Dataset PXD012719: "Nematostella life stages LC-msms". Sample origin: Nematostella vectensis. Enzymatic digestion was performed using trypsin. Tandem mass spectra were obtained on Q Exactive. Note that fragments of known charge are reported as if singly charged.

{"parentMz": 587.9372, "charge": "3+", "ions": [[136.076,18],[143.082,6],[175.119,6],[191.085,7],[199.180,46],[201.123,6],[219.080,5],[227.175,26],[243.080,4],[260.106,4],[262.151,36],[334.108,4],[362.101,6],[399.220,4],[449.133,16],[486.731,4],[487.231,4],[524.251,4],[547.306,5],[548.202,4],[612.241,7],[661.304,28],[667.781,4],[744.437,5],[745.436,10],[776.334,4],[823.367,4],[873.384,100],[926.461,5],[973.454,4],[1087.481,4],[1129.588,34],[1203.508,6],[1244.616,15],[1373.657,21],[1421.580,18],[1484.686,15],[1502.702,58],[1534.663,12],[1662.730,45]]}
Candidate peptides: {"VC[Carbamidomethyl]EEDSVFGFFNRR": "90%"}
Chemical formula: C77H112N22O24S
Monoisotopic mass: 1760.7941 Da
Error: -2.4 ppm
Intensity explained: 33%
Bonds covered: 6 of 13
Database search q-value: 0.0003
Protein match: Uncharacterized protein (NEMVEDRAFT_v1g175175, A7SWZ6)
Protein positions: 150-163
Interpreted peaks:
ion	m/z
y12	1502.702
y13	1662.730
y9	1129.588
y11	1373.657
y12-H2O	1484.686
y10	1244.616
y1	175.119
y7-NH3	926.461
b2	260.106